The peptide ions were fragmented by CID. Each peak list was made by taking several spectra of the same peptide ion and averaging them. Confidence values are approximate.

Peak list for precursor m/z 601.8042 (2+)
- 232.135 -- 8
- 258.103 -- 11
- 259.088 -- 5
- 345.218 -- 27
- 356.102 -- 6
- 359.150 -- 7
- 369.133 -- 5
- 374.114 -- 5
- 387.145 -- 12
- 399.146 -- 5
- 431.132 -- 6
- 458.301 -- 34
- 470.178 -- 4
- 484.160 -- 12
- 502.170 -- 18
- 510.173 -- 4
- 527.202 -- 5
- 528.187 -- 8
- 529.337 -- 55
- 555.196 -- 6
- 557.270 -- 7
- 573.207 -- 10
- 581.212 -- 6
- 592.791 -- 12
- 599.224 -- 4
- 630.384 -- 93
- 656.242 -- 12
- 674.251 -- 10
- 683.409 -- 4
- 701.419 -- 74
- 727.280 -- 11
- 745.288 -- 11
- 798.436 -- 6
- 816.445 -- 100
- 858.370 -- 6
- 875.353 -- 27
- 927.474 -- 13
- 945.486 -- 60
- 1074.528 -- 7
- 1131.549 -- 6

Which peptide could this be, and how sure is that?
AGEEDATAILGR
Est. probability: 99%

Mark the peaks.
y2	232.135
b3	258.103
internal EE	259.088
y3	345.218
internal EED-18	356.102
a4	359.150
b4-18	369.133
internal EED	374.114
b4	387.145
internal GEED	431.132
y4	458.301
b5-18	484.160
b5	502.170
y5	529.337
b6-18	555.196
y11-18^2	557.270
b6	573.207
p-18^2	592.791
y6	630.384
b7-18	656.242
b7	674.251
y7-18	683.409
y7	701.419
b8-18	727.280
b8	745.288
y8-18	798.436
y8	816.445
b9	858.370
y9-18	927.474
y9	945.486
y10	1074.528
y11	1131.549

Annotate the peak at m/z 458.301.
The peak at m/z 458.301 is assigned to y4, which represents the last 4 residues (ILGR), charge 1+.

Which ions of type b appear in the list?
b3, b4, b5, b6, b7, b8 and b9.

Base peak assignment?
The ion observed at m/z 816.445 is y8. It represents the last 8 residues (DATAILGR), charge 1+.